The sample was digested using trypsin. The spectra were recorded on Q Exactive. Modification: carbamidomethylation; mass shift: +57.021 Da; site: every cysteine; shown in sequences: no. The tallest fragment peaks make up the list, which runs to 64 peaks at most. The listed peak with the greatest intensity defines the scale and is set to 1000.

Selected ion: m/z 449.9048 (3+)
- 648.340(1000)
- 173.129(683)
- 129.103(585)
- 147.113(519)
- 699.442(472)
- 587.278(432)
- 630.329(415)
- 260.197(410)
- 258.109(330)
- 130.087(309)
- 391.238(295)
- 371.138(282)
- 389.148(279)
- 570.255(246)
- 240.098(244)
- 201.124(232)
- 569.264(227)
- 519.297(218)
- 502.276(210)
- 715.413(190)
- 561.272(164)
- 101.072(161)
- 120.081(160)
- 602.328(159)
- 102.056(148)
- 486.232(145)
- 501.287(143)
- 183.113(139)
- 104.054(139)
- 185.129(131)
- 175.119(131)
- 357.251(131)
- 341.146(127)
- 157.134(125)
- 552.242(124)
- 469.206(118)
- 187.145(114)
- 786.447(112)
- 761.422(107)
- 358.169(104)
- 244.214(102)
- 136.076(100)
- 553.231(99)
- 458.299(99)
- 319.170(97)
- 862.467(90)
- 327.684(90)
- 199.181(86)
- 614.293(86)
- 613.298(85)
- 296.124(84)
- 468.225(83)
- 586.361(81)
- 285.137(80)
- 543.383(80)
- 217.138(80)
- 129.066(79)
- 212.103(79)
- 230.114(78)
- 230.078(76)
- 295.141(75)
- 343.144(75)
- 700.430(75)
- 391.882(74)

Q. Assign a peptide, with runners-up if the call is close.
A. NDKQTIEQMLK
Confidence: 0.99

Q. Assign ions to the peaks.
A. 147.113 y(1)+; 260.197 y(2)+; 391.238 y(3)+; 519.297 y(4)+; 648.340 y(5)+; 761.422 y(6)+; 862.467 y(7)+; 230.078 b(2)+; 358.169 b(3)+; 486.232 b(4)+; 587.278 b(5)+; 129.103 y(1)-H2O+; 130.087 y(1)-NH3+; 501.287 y(4)-H2O+; 630.329 y(5)-H2O+; 341.146 b(3)-NH3+; 468.225 b(4)-H2O+; 469.206 b(4)-NH3+; 569.264 b(5)-H2O+; 570.255 b(5)-NH3+; 285.137 b(5)-H2O++; 212.103 QT-H2O internal; 230.114 QT internal; 240.098 EQ-H2O internal; 258.109 EQ internal; 371.138 EQM-H2O internal; 389.148 EQM internal; 101.072 imm Q; 102.056 imm E; 104.054 imm M

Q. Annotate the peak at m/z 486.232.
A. The peak at m/z 486.232 is b(4)+: the first 4 residues (NDKQ), charge 1+.

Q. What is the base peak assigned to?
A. The ion observed at m/z 648.340 is y(5)+. It represents the last 5 residues (EQMLK), charge 1+.

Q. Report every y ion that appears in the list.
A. y1, y2, y3, y4, y5, y6 and y7.